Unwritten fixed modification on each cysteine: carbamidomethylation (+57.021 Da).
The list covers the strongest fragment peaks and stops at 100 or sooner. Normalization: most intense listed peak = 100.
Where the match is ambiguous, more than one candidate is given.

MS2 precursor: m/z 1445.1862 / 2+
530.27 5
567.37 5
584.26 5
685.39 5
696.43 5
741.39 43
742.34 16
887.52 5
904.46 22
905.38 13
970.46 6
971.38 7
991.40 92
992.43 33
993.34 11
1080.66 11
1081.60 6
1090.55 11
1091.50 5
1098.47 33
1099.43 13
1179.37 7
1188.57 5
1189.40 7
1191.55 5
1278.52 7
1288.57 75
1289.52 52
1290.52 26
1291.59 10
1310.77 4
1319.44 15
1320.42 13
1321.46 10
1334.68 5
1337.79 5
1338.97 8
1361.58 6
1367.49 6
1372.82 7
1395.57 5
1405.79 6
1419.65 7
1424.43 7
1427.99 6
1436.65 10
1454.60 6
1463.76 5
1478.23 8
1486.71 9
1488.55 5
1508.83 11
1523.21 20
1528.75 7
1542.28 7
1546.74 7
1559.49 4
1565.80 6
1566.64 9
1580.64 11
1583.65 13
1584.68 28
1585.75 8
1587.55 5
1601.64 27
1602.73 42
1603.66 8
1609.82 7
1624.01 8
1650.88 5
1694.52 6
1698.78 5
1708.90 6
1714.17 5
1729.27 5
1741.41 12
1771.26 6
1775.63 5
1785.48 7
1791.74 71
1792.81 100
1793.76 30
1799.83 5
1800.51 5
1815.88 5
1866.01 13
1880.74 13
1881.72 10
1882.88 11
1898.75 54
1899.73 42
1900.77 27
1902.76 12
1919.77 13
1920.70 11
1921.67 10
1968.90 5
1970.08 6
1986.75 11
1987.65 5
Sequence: NVTVVAEQEQPDGSFPTVSYPNPEER 99%
Modified residues: none | Elemental formula: C125H189N33O46 | Error: +3.9 ppm | Share of listed intensity explained: 55% | Cleavages seen: 14 of 25 | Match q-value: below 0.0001 | Protein: Phosphoglucomutase (B2M23_05965, A0AAC9W2L6) | Residues: 252-277 | Protein's organism: Eubacterium limosum | Neutral mass: 2888.358 Da | Residues whose order the peaks leave open: N1-V2, T3-A6, E7-E9, P11-D12, P21-N22, P23-R26
Peak annotations: 530.27 -> y4, 741.39 -> y6, 904.46 -> y7, 991.40 -> y8, 1090.55 -> y9, 1191.55 -> y10, 1288.57 -> y11, 1791.74 -> y16, 1919.77 -> y17, 1338.97 -> y24(2+), 584.26 -> b6, 970.46 -> b9, 1098.47 -> b10, 1310.77 -> b12, 1367.49 -> b13, 1454.60 -> b14, 1601.64 -> b15, 1698.78 -> b16, 1799.83 -> b17, 1898.75 -> b18, 1902.76 -> y17-17, 567.37 -> b6-17, 696.43 -> b7-17, 1583.65 -> b15-18, 1584.68 -> b15-17, 1880.74 -> b18-18, 1968.90 -> b19-17, 685.39 -> a7, 742.34 -> y6 M+1, 905.38 -> y7 M+1, 992.43 -> y8 M+1, 1091.50 -> y9 M+1, 1099.43 -> b10 M+1, 1289.52 -> y11 M+1, 1585.75 -> b15-17 M+1, 1881.72 -> b18-18 M+1, 1899.73 -> b18 M+1, 1920.70 -> y17 M+1, 1970.08 -> b19-17 M+1

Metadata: The biological material was derived from Eubacterium limosum. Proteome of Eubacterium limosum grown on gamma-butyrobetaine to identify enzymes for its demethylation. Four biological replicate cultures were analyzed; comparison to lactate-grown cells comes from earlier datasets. Protease: trypsin. What were the spectra measured on? Orbitrap Fusion. Fragments were measured at unit resolution, so match them within 0.5 m/z.